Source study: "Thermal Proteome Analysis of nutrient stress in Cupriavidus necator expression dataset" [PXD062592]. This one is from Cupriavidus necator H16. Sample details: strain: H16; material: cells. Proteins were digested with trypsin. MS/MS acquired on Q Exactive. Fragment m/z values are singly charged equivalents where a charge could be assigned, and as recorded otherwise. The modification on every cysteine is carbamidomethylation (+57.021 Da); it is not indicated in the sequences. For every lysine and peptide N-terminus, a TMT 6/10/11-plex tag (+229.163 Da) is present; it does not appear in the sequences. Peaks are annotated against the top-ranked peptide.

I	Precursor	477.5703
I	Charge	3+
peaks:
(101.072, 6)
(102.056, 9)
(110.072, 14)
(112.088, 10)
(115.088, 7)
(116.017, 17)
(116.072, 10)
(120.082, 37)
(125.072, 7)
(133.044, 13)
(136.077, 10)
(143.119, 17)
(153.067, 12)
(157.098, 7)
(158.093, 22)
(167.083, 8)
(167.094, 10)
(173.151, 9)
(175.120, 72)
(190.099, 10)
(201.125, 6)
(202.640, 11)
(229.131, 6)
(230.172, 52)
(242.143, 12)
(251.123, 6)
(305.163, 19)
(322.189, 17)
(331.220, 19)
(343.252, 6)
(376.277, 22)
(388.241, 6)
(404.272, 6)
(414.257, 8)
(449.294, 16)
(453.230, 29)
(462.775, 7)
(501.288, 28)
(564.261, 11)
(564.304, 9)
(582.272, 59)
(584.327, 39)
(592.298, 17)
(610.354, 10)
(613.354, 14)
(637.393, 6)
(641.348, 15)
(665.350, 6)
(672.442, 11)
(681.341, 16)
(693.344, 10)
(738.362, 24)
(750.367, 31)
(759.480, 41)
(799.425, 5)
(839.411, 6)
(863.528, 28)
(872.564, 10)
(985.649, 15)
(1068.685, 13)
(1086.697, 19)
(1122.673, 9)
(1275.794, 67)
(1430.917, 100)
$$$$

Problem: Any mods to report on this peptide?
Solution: No reportable modification.

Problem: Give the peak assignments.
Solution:
mz,ion
175.12,y1
322.19,y2
453.23,y3
582.27,y4
681.34,y5
738.36,y6
839.41,y7
331.22,b1
592.30,b3
693.34,b4
750.37,b5
158.09,y1-17
305.16,y2-17
564.26,y4-18
414.26,b2-18
404.27,a2
564.30,a3
665.35,a4
102.06,immonium E
112.09,immonium R-17
120.08,immonium F
133.04,immonium C(cam)
230.17,cleaved tag

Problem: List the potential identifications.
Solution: TTCTGVEMFR
Confidence: very strong, 99%
Also possible: none

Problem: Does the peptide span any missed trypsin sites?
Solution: No site was missed.

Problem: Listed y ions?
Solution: y1, y2, y3, y4, y5, y6 and y7.

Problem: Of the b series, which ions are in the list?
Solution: b1, b3, b4 and b5.

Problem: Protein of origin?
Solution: Elongation factor Tu (tuf1, Q0K5Z9), residues 256 to 265.